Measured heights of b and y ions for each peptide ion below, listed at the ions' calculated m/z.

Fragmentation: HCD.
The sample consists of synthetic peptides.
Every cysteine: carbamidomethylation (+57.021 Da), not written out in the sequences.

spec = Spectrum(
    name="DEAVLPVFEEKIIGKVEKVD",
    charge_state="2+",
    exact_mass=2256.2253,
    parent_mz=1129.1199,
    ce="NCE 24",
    msms=[(245.077, 477, "b2"), (316.114, 3298, "b3"), (361.208, 1221, "y3"), (415.182, 7124, "b4"), (490.251, 1538, "y4"), (528.266, 3123, "b5"), (589.319, 978, "y5"), (717.414, 338, "y6"), (774.436, 1793, "y7"), (865.490, 8604, "y15++"), (871.456, 444, "b8"), (887.520, 870, "y8"), (922.032, 4622, "y16++"), (971.567, 1107, "y17++"), (1000.604, 540, "y9"), (1007.085, 1221, "y18++"), (1013.067, 5112, "b18++"), (1062.601, 10000, "b19++"), (1071.606, 4697, "y19++"), (1257.741, 413, "y11"), (1370.720, 608, "b12")]
)

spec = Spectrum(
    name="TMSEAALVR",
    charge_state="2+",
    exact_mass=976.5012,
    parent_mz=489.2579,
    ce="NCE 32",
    msms=[(175.119, 883, "y1"), (233.095, 1382, "b2"), (265.176, 16, "y5++"), (274.187, 279, "y2"), (320.127, 242, "b3"), (329.698, 12, "y6++"), (373.214, 15, "y7++"), (387.271, 441, "y3"), (438.734, 55, "y8++"), (449.170, 36, "b4"), (458.309, 1084, "y4"), (520.207, 13, "b5"), (529.346, 2499, "y5"), (658.388, 1287, "y6"), (745.420, 10000, "y7"), (876.461, 296, "y8")]
)

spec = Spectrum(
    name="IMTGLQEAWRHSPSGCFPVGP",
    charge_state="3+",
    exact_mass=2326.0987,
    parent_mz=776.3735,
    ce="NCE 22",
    msms=[(116.071, 2620, "y1"), (173.092, 8633, "y2"), (245.132, 603, "b2"), (272.160, 137, "y3"), (369.213, 1764, "y4"), (516.282, 171, "y5"), (516.285, 171, "b5"), (906.418, 892, "y16++"), (906.419, 892, "b16++"), (979.954, 4624, "b17++"), (991.471, 339, "y18++"), (1028.480, 385, "b18++"), (1041.994, 1630, "y19++"), (1078.014, 10000, "b19++"), (1106.525, 3389, "b20++"), (1107.515, 2776, "y20++")]
)

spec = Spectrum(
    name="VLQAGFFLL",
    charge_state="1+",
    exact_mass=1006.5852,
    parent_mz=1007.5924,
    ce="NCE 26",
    msms=[(213.160, 442, "b2"), (245.186, 616, "y2"), (341.218, 3811, "b3"), (392.254, 440, "y3"), (412.255, 1772, "b4"), (469.277, 1959, "b5"), (539.323, 439, "y4"), (616.345, 6250, "b6"), (667.381, 1576, "y6"), (763.414, 10000, "b7"), (795.440, 2192, "y7"), (876.498, 6128, "b8")]
)

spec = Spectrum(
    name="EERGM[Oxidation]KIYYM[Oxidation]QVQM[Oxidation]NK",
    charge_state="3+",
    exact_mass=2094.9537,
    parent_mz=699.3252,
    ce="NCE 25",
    msms=[(147.113, 3024, "y1"), (261.156, 4527, "y2"), (374.176, 1262, "b6++"), (408.191, 3912, "y3"), (415.194, 1229, "b3"), (430.718, 8794, "b7++"), (455.710, 2157, "y7++"), (512.250, 5247, "b8++"), (536.250, 5872, "y4"), (537.241, 3822, "y8++"), (593.782, 3179, "b9++"), (618.773, 3680, "y9++"), (635.318, 10000, "y5"), (667.299, 4607, "b10++"), (675.315, 1275, "y10++"), (731.329, 2347, "b11++"), (739.363, 356, "y11++"), (747.345, 3432, "b6"), (763.377, 4910, "y6"), (780.863, 6549, "b12++"), (812.880, 1327, "y12++"), (841.391, 829, "y13++"), (844.892, 5690, "b13++"), (860.429, 3964, "b7"), (910.412, 5152, "y7"), (918.410, 2254, "b14++"), (975.431, 2635, "b15++"), (1023.493, 1733, "b8"), (1073.475, 3581, "y8"), (1186.556, 486, "b9"), (1236.539, 3578, "y9"), (1349.623, 403, "y10")]
)

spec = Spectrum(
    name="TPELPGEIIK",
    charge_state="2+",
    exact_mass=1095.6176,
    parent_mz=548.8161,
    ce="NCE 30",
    msms=[(147.113, 2629, "y1"), (199.108, 2776, "b2"), (260.197, 886, "y2"), (328.150, 3022, "b3"), (328.703, 696, "y6++"), (373.281, 391, "y3"), (441.234, 2147, "b4"), (498.292, 8823, "y9++"), (559.345, 491, "y5"), (656.398, 10000, "y6"), (724.351, 387, "b7"), (769.482, 2422, "y7"), (837.435, 788, "b8"), (898.524, 2979, "y8"), (995.577, 558, "y9")]
)

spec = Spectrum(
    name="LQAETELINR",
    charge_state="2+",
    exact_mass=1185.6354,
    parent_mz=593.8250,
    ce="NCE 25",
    msms=[(175.119, 173, "y1"), (242.150, 5293, "b2"), (289.162, 665, "y2"), (313.187, 1121, "b3"), (373.214, 37, "y6++"), (402.246, 591, "y3"), (437.735, 14, "y7++"), (442.230, 435, "b4"), (473.254, 37, "y8++"), (515.330, 680, "y4"), (537.283, 721, "y9++"), (543.277, 97, "b5"), (644.373, 779, "y5"), (672.320, 175, "b6"), (745.420, 1941, "y6"), (785.404, 160, "b7"), (874.463, 1838, "y7"), (898.488, 94, "b8"), (945.500, 10000, "y8"), (1012.531, 17, "b9"), (1073.559, 166, "y9")]
)

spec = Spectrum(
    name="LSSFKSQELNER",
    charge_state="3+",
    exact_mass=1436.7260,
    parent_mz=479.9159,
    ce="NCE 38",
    msms=[(175.119, 4248, "y1"), (201.123, 1282, "b2"), (304.162, 674, "y2"), (418.204, 1852, "y3"), (502.262, 1772, "y8++"), (531.289, 2642, "y4"), (575.796, 359, "y9++"), (619.312, 279, "y10++"), (660.331, 2078, "y5"), (662.828, 584, "y11++"), (788.390, 2394, "y6"), (875.422, 10000, "y7"), (907.452, 91, "b8"), (1003.517, 1976, "y8"), (1150.585, 187, "y9")]
)